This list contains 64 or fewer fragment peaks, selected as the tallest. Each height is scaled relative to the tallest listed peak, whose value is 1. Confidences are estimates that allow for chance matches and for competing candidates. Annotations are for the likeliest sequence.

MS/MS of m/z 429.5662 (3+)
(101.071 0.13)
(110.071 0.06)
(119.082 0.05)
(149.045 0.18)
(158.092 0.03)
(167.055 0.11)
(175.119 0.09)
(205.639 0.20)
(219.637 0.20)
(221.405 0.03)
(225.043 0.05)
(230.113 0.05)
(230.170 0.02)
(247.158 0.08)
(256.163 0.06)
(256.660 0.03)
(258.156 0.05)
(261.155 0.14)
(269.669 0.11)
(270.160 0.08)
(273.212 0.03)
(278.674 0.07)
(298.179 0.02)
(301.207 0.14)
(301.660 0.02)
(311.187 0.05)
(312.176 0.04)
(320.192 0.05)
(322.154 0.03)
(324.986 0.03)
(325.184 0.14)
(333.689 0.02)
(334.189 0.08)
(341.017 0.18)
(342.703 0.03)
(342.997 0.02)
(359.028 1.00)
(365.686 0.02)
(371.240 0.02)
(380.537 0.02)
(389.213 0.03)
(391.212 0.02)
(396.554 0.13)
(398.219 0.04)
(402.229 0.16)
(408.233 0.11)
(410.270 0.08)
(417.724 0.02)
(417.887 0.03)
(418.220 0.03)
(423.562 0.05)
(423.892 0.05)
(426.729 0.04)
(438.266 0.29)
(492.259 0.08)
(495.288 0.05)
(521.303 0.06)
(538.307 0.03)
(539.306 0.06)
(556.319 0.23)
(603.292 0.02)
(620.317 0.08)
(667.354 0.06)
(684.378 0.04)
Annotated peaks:
ion	m/z
imm. Q	101.071
imm. H	110.071
y(1)-NH3	158.092
y(1)	175.119
b(2)^2	219.637
intact tag	230.170
y(2)-CH4SO	258.156
b(3)-H2O^2	261.155
b(3)^2	270.160
a(1)	273.212
b(1)	301.207
y(2)	322.154
b(4)-H2O^2	325.184
b(4)^2	334.189
y(3)-CH4SO	371.240
b(5)-H2O^2	389.213
b(5)^2	398.219
parent-CH4SO^3	408.233
a(2)	410.270
b(6)-H2O^2	417.724
parent-H2O^3	423.562
parent-NH3^3	423.892
b(6)^2	426.729
b(2)	438.266
y(4)	492.259
b(3)-H2O	521.303
y(5)-CH4SO	556.319
y(5)-NH3	603.292
y(5)	620.317
y(6)-CH4SO	684.378
Top candidate: [+229.1629]-AHTQQGLM[+15.9949]R [confident]
Intensity explained: 44%
Backbone bonds with an ion: 8 of 8

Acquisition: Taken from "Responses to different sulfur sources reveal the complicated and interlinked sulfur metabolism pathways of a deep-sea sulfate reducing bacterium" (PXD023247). The origin of the sample is Oceanidesulfovibrio marinus. Sample details: run type: fraction series; strain: CS1; material: cells. The enzyme used for digestion was trypsin. Note that the data were acquired on Q Exactive Plus with HCD fragmentation.